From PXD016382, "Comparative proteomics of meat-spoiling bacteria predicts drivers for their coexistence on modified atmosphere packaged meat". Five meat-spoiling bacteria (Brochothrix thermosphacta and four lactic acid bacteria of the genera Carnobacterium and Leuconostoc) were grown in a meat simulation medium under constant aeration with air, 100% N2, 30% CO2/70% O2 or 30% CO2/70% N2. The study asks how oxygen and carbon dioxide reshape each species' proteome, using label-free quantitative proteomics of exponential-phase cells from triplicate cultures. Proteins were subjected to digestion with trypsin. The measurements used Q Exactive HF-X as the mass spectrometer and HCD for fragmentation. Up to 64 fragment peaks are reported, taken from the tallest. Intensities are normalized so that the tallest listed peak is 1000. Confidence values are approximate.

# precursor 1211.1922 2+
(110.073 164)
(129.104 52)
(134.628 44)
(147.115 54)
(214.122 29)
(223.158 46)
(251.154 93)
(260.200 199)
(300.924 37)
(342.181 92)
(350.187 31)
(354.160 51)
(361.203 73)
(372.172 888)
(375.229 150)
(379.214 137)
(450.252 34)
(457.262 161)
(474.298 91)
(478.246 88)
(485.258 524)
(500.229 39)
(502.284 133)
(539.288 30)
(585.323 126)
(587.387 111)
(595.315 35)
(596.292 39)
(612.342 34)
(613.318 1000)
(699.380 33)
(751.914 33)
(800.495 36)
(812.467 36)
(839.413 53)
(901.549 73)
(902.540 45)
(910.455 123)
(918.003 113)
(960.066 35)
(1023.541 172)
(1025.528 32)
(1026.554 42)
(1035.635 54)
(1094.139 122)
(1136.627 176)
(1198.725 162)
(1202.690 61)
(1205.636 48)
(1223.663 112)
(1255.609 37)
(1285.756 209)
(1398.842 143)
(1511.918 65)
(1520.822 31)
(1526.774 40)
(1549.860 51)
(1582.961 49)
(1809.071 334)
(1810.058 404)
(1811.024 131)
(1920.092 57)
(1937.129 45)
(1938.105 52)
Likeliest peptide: YAHIQPEAIISPTVTNVLVDLK (secure)
Mass error: +15.8 ppm | Cleavages seen: 16 of 21 | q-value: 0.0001 | From protein: DEAD-box ATP-dependent RNA helicase CshB (cshB, A0A1D2K914) | Neutral mass: 2420.370 Da
Labelled peaks: {"110.073": "Imm-H", "129.104": "y_1-18", "147.115": "y_1", "214.122": "int NV", "223.158": "int HI-28", "251.154": "int HI", "260.200": "y_2", "354.160": "b_3-18", "372.172": "b_3", "375.229": "y_3", "379.214": "int HIQ", "450.252": "int AHIQ", "457.262": "a_4", "474.298": "y_4", "485.258": "b_4", "585.323": "a_5", "587.387": "y_5", "596.292": "b_5-17", "612.342": "int PTVTNV", "613.318": "b_5", "751.914": "b_14-18^2", "800.495": "y_7", "839.413": "b_7", "901.549": "y_8", "910.455": "b_8", "918.003": "b_17^2", "960.066": "y_18-18^2", "1023.541": "b_9", "1094.139": "y_20^2", "1136.627": "b_10", "1198.725": "y_11", "1202.690": "prec-17^2", "1223.663": "b_11", "1285.756": "y_12", "1398.842": "y_13", "1511.918": "y_14", "1520.822": "b_14", "1582.961": "y_15", "1809.071": "y_17", "1920.092": "y_18-17", "1937.129": "y_18"}